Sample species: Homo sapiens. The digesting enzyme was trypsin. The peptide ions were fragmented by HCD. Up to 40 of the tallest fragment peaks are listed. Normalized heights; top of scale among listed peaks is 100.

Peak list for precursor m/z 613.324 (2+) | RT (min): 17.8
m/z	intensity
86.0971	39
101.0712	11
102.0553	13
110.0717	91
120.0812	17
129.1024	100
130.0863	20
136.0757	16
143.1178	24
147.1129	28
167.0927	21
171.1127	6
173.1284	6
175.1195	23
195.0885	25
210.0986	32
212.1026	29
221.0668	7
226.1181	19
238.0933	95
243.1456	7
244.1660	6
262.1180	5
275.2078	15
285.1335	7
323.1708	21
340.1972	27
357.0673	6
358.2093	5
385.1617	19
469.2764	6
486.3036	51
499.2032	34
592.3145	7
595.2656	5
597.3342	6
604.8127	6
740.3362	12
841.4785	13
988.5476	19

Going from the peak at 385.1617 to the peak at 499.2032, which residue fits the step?
Spacing 114.0415 -> asparagine (N), residue mass 114.0429.

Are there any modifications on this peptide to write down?
Yes - carbamylation on the N-terminus.

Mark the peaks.
86.0971 (imm(L/I)), 101.0712 (imm(Q)), 110.0717 (imm(H)), 120.0812 (imm(F)), 129.1024 (y1-H2O), 130.0863 (y1-NH3), 147.1129 (y1), 210.0986 (a2), 212.1026 (int. PN), 226.1181 (int. QP), 238.0933 (b2), 243.1456 (int. NK), 262.1180 (int. FN), 275.2078 (y2), 285.1335 (int. HF), 340.1972 (int. PNK), 385.1617 (b3), 469.2764 (y4-NH3), 486.3036 (y4), 499.2032 (b4), 595.2656 (b5-NH3), 597.3342 (y5-NH3), 604.8127 (p-NH3^2), 988.5476 (y8)

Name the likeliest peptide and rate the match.
* [Carbamyl]-GHFNIQPNKK (prob. 99%)

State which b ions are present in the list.
b2, b3 and b4.

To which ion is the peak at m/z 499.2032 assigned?
Peak m/z 499.2032 -> b4: the first 4 residues (GHFN), charge 1+.

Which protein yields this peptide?
NADH-cytochrome b5 reductase 1 (CYB5R1, Q9UHQ9), residues 159 to 168.

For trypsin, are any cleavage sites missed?
The sequence shows 1: after K9.